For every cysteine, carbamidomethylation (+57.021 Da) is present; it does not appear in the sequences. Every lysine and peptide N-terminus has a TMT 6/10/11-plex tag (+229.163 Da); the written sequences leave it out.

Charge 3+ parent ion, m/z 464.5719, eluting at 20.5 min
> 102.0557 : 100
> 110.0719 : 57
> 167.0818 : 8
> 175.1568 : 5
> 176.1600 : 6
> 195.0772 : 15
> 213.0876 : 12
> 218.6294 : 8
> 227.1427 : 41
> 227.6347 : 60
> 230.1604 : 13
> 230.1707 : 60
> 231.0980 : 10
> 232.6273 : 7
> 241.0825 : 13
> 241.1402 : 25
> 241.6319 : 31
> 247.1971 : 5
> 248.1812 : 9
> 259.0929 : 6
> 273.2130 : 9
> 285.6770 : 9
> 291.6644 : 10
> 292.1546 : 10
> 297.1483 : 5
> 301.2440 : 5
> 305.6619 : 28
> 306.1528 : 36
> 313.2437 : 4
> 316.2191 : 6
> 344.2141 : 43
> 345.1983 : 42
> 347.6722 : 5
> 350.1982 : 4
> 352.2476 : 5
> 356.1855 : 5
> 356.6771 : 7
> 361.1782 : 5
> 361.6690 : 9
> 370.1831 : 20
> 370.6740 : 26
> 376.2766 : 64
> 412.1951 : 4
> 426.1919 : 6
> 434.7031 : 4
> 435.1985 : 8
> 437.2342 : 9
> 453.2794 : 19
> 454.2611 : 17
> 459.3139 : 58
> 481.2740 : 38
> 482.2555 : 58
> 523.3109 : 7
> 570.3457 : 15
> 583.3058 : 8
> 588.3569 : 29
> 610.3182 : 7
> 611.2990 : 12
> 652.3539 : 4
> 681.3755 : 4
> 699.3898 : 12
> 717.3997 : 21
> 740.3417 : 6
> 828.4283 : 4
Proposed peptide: N[Deamidated]HEEEM[Oxidation]K
Assignment confidence: 0.95
Not ruled out: none found
PTMs: deamidation on N1 and oxidation on M6 | Molecular formula: C52[13C]8H96N12[15N]2O21S | Monoisotopic mass: 1390.6804 Da | Mass error: +9.6 ppm | Share of listed intensity explained: 56% | Backbone bonds with an ion: 6 of 6 | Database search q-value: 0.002
Ion assignments: 102.0557 is immonium E, 110.0719 is immonium H, 230.1707 is intact tag, 232.6273 is b2-H2O^2, 241.6319 is b2^2, 297.1483 is b3-H2O^2, 306.1528 is b3^2, 345.1983 is b1, 361.6690 is b4-H2O^2, 370.6740 is b4^2, 376.2766 is y1, 426.1919 is b5-H2O^2, 435.1985 is b5^2, 454.2611 is a2, 459.3139 is y2-CH4SO, 482.2555 is b2, 523.3109 is y2, 583.3058 is a3, 588.3569 is y3-CH4SO, 611.2990 is b3, 652.3539 is y3, 717.3997 is y4-CH4SO, 740.3417 is b4

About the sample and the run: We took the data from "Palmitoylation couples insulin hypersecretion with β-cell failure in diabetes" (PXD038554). The sample material stems from Mus musculus. The protease used was trypsin. Measurements were performed with Q Exactive HF as the instrument.